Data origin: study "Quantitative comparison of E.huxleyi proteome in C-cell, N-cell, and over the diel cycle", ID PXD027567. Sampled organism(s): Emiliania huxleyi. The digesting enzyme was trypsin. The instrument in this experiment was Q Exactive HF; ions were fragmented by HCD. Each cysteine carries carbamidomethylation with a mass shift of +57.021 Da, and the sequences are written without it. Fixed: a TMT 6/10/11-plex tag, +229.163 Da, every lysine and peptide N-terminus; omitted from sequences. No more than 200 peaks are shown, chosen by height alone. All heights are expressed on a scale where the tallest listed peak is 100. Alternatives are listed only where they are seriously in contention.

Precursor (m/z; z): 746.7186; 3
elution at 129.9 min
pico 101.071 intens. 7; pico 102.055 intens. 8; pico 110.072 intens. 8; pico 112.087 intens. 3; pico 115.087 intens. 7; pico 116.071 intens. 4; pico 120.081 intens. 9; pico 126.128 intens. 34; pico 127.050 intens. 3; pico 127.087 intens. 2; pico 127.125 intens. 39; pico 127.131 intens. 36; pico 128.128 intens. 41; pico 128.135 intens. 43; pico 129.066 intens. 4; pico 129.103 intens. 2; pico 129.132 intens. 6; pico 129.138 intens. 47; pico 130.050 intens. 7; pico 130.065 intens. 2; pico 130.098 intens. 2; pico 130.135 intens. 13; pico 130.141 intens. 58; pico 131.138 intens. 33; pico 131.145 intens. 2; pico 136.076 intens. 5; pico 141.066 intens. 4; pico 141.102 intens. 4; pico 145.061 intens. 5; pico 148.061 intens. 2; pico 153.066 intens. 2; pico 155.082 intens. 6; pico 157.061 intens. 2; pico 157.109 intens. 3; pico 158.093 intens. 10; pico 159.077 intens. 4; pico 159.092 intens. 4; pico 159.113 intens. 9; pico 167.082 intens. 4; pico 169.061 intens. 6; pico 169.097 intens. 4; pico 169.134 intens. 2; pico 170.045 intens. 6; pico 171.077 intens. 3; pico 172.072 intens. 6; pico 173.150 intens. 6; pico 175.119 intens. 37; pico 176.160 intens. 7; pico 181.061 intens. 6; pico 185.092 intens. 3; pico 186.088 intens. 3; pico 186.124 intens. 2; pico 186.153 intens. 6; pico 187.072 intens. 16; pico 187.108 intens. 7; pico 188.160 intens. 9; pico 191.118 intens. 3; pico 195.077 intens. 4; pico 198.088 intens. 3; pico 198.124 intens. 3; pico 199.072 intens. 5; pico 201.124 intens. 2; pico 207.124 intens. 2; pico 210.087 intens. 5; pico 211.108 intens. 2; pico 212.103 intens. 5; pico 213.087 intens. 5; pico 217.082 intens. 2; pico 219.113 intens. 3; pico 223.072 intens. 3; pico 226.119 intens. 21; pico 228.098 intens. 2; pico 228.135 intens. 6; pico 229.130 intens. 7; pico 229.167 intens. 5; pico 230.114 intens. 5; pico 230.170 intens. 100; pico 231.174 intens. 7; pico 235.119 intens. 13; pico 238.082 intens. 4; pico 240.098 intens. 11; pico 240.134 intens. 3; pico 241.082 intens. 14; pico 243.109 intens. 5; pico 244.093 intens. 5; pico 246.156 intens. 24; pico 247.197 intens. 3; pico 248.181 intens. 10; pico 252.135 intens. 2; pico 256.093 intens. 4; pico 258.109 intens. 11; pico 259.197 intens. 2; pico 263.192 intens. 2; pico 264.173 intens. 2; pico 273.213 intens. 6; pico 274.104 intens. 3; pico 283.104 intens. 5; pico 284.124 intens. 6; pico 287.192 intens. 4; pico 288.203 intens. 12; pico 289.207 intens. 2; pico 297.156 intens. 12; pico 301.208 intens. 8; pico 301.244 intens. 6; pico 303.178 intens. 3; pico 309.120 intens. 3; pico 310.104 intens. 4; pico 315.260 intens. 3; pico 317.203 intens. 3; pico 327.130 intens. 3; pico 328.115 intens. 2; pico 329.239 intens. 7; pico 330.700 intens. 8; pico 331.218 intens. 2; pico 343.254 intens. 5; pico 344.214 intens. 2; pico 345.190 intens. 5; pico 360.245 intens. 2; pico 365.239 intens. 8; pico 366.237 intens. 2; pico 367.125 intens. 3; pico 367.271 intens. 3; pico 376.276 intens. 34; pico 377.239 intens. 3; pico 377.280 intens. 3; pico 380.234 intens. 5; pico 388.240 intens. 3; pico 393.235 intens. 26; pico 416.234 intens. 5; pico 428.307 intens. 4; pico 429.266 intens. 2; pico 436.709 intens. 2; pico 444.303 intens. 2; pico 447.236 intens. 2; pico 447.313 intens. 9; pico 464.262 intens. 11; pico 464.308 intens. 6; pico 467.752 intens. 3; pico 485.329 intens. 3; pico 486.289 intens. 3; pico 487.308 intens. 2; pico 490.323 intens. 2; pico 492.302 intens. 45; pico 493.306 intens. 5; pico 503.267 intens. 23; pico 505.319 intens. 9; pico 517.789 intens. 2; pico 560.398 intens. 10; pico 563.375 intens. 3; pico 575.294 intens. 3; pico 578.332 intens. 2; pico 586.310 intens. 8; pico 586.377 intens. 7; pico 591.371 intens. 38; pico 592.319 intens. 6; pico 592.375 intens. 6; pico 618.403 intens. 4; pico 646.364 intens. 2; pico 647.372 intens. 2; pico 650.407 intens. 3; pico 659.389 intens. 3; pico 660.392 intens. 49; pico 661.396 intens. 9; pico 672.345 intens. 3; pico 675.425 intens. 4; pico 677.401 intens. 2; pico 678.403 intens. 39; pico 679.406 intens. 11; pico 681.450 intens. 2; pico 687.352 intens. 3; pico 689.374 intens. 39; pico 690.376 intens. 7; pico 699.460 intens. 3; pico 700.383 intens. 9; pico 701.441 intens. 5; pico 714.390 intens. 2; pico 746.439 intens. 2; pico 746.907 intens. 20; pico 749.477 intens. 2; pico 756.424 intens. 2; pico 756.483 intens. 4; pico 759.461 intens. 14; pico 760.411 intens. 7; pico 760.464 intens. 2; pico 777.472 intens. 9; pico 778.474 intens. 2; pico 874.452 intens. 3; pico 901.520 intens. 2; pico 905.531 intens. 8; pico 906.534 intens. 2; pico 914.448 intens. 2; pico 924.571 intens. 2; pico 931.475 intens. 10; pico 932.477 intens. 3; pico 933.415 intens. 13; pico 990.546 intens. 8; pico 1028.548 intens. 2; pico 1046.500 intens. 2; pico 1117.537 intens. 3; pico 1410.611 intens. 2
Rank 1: YVVSVQESGEGNAPQAFAR - almost certain
Modified residues: only the fixed ones
Chemical formula: C95[13C]4H153N26[15N]O32
Precursor mass error: +2.7 ppm
Intensity explained: 59%
Bond coverage: 15 of 18
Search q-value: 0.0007
What each peak is: 175.119 = y1, 246.156 = y2, 464.262 = y4, 592.319 = y5, 689.374 = y6, 345.190 = y6++, 760.411 = y7, 874.452 = y8, 931.475 = y9, 1117.537 = y11, 393.235 = b1, 492.302 = b2, 591.371 = b3, 678.403 = b4, 777.472 = b5, 905.531 = b6, 157.109 = y1-H2O, 158.093 = y1-NH3, 229.130 = y2-NH3, 447.236 = y4-NH3, 575.294 = y5-NH3, 672.345 = y6-NH3, 914.448 = y9-NH3, 660.392 = b4-H2O, 759.461 = b5-H2O, 365.239 = a1, 464.308 = a2, 563.375 = a3, 650.407 = a4, 749.477 = a5, 243.109 = internal GNA, 244.093 = internal GEG, 256.093 = internal ESG-H2O, 274.104 = internal ESG, 297.156 = internal APQ, 101.071 = imm(Q), 102.055 = imm(E), 112.087 = imm(R-NH3), 120.081 = imm(F), 136.076 = imm(Y), 230.170 = whole tag, 126.128 = tag reporter, 127.125 = tag reporter, 127.131 = tag reporter, 128.128 = tag reporter, 128.135 = tag reporter, 129.132 = tag reporter, 129.138 = tag reporter, 130.135 = tag reporter, 130.141 = tag reporter, 131.138 = tag reporter, 131.145 = tag reporter, 231.174 = whole tag 13C, 493.306 = b2 13C, 592.375 = b3 13C, 661.396 = b4-H2O 13C, 679.406 = b4 13C, 690.376 = y6 13C, 760.464 = b5-H2O 13C, 778.474 = b5 13C, 906.534 = b6 13C, 932.477 = y9 13C